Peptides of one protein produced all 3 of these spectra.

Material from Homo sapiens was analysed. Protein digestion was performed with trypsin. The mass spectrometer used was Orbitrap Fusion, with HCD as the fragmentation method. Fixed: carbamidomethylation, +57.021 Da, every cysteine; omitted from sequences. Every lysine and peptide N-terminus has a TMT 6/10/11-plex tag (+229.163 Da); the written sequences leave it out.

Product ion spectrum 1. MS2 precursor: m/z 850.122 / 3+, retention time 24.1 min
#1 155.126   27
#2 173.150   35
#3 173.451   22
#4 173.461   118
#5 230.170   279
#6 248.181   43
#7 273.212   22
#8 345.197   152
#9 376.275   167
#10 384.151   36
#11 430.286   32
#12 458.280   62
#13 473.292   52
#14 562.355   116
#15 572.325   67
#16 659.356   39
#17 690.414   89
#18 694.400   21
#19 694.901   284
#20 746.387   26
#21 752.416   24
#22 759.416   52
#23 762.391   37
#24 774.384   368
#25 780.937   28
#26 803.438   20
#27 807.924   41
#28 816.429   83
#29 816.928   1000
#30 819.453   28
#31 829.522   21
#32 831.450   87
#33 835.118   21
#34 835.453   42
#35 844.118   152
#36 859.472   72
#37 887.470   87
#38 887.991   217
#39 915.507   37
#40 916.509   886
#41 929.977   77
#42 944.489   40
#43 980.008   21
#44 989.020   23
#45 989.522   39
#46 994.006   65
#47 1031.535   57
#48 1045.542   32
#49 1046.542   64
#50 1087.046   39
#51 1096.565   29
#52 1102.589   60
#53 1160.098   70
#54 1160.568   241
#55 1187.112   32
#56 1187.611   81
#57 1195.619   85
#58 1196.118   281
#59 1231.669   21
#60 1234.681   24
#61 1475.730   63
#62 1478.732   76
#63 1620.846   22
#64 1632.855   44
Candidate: DLNSDIGTDKDPEQWK [99%]
Identified fragments:
intact tag	230.170
b1	345.197
y1	376.275
a2	430.286
b2	458.280
internal DK	473.292
y2	562.355
b3	572.325
b4	659.356
y3	690.414
y7^2	694.901
a5	746.387
y8^2	752.416
b10^2	759.416
b5	774.384
b11-18^2	807.924
b11^2	816.928
y4	819.453
y10^2	831.450
precursor-18^3	844.118
a6	859.472
b6	887.470
y11^2	887.991
y5	916.509
b13^2	929.977
b7	944.489
y13-18^2	980.008
y13^2	989.020
y13^2+i	989.522
b14^2	994.006
y6	1031.535
b8	1045.542
b15^2	1087.046
y15^2	1102.589
b9	1160.568
b11	1632.855

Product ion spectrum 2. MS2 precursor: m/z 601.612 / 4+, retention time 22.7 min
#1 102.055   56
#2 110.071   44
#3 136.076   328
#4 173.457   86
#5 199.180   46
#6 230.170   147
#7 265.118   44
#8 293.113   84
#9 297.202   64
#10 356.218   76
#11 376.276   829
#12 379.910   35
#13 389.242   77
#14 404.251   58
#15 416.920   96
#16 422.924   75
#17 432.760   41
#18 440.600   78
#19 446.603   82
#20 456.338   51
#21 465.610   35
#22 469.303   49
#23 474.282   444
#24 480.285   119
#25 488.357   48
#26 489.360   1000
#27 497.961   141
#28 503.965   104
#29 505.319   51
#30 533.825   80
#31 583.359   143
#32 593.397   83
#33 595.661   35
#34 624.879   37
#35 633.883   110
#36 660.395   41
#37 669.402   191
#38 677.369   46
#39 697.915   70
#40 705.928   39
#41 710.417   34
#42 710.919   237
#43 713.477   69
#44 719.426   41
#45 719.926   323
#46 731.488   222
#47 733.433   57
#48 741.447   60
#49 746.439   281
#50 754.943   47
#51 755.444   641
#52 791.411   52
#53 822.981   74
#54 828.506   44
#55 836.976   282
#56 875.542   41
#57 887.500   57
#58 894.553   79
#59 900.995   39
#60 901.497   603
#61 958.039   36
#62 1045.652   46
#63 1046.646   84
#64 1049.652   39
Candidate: NVHKEVTATAYEIIK [99%]
Identified fragments:
immonium E	102.055
immonium H	110.071
immonium Y	136.076
intact tag	230.170
internal YE-28	265.118
internal YE	293.113
b5^3	356.218
y1	376.276
b6^3	389.242
b7^3	422.924
b8^3	446.603
b4^2	469.303
b9^3	480.285
y2	489.360
b10^3	503.965
b5^2	533.825
b6^2	583.359
b7-18^2	624.879
b7^2	633.883
b8-18^2	660.395
b8^2	669.402
b9-18^2	710.919
y4-18	713.477
b9^2	719.926
y4	731.488
b10-18^2	746.439
b10^2	755.444
b11^2	836.976
y5	894.553
b12^2	901.497
b13^2	958.039

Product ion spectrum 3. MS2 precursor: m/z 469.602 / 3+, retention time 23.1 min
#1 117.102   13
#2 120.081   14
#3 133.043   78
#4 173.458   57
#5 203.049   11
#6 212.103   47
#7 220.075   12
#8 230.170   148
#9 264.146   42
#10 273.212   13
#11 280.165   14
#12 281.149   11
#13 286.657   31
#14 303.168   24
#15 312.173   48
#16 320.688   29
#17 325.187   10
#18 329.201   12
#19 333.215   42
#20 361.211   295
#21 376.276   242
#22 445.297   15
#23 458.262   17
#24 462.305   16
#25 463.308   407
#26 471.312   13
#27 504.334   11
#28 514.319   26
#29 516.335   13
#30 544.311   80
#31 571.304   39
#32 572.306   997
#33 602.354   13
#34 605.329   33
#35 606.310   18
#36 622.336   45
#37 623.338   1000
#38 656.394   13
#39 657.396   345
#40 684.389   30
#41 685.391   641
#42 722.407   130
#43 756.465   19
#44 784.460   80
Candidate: MPNIVCSK [99%]
Identified fragments:
immonium C(cam)	133.043
internal PN	212.103
intact tag	230.170
y3-18^2	303.168
y3^2	312.173
internal PNI	325.187
a1	333.215
b1	361.211
y1	376.276
y2-18	445.297
b2	458.262
y2	463.308
a3	544.311
b3	572.306
y3-18	605.329
y3-17	606.310
y3	623.338
a4	657.396
b4	685.391
y4	722.407
a5	756.465
b5	784.460

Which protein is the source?
L-lactate dehydrogenase A-like 6B (LDHAL6B, Q9BYZ2).

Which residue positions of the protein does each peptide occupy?
MPNIVCSK (123-130), DLNSDIGTDKDPEQWK (262-277), NVHKEVTATAYEIIK (278-292).

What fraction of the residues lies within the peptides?
Together they cover 39 out of 381 residues (10%).